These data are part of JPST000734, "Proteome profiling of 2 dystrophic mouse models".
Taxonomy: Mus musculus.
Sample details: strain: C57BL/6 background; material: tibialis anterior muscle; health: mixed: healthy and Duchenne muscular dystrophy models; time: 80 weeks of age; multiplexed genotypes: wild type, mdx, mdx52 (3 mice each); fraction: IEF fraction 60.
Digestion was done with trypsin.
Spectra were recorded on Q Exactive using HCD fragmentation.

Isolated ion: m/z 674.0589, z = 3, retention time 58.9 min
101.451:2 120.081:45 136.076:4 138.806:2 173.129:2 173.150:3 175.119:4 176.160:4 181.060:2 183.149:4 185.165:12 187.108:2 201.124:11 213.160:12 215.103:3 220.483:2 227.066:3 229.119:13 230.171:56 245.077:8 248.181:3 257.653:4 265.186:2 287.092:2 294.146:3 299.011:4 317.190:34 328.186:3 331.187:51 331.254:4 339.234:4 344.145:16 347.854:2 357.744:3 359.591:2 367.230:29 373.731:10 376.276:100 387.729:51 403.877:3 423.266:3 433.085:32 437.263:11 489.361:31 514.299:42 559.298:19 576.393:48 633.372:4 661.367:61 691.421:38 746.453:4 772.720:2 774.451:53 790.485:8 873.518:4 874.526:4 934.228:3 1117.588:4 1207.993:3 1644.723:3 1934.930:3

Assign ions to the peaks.
120.081 imm F | 173.129 internal SL-CO | 185.165 internal LV-CO | 187.108 internal VD-CO | 201.124 internal SL | 213.160 internal LV | 215.103 internal VD | 227.066 internal ED-H2O | 229.119 internal VE | 230.171 cleaved tag | 245.077 internal ED | 257.653 b2++ | 328.186 internal DLV | 331.187 b3++ | 339.234 a1+ | 344.145 internal VED | 367.230 b1+ | 376.276 y1+ | 387.729 b4++ | 437.263 b5++ | 489.361 y2+ | 514.299 b2+ | 559.298 b7++ | 576.393 y3+ | 633.372 a3+ | 661.367 b3+ | 691.421 y4+ | 746.453 a4+ | 774.451 b4+ | 790.485 y5+ | 873.518 b5+ | 874.526 b5+ isotope | 1117.588 b7+

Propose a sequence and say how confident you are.
(+229.16)-HFFLVEDLVDSLK(+229.16)
Reliability: 0.99
Lower-ranked matches: none